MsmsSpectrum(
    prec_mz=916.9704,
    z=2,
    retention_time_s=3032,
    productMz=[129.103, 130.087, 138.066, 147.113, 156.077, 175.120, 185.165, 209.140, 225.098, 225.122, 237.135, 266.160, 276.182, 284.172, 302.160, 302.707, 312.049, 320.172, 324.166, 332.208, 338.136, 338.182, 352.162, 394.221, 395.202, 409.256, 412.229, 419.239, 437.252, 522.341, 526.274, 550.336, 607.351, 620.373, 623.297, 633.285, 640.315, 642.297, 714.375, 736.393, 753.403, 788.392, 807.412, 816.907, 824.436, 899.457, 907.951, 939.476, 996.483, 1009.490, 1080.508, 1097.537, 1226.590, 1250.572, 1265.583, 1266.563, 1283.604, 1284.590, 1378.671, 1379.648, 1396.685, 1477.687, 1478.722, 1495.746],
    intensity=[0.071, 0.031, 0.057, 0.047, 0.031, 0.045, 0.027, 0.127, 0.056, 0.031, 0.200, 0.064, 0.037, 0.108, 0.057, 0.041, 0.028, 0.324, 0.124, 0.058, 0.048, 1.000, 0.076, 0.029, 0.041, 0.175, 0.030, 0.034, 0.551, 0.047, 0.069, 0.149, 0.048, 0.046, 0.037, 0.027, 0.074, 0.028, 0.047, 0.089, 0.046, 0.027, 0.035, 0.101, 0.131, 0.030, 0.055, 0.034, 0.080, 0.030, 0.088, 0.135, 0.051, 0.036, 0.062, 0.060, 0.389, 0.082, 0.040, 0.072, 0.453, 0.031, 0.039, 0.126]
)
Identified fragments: 147.113 y1+; 284.172 y2+; 412.229 y3+; 526.274 y4+; 640.315 y5+; 753.403 y6+; 824.436 y7+; 939.476 y8+; 996.483 y9+; 1097.537 y10+; 1226.590 y11+; 1283.604 y12+; 642.297 y12++; 1396.685 y13+; 1495.746 y14+; 816.907 y15++; 338.182 b3+; 437.252 b4+; 550.336 b5+; 607.351 b6+; 736.393 b7+; 1009.490 b10+; 129.103 y1-H2O+; 130.087 y1-NH3+; 266.160 y2-H2O+; 394.221 y3-H2O+; 395.202 y3-NH3+; 623.297 y5-NH3+; 807.412 y7-NH3+; 1080.508 y10-NH3+; 1265.583 y12-H2O+; 1266.563 y12-NH3+; 1378.671 y13-H2O+; 1379.648 y13-NH3+; 1478.722 y14-NH3+; 320.172 b3-H2O+; 419.239 b4-H2O+; 409.256 a4+; 522.341 a5+; 907.951 parent-H2O++; 209.140 internal-HV-CO; 225.098 internal-SH; 237.135 internal-HV; 324.166 internal-SHV
Plausible peptides:
#1 LSHVLGETGDALNNQHK	0.99
PTMs: none
Chemical formula: C77H125N25O27
Monoisotopic mass: 1831.9177 Da
Precursor error: +4.7 ppm
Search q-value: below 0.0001
Source protein: Clustered mitochondria protein homolog (clu-1, P34466)
Taxon: Caenorhabditis elegans
Precursor neutral mass: 1831.926 Da

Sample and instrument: Organisms in this study: Caenorhabditis elegans and Homo sapiens. enzyme=trypsin. The peptide ions were fragmented by HCD; the mass spectrometer was Q Exactive HF.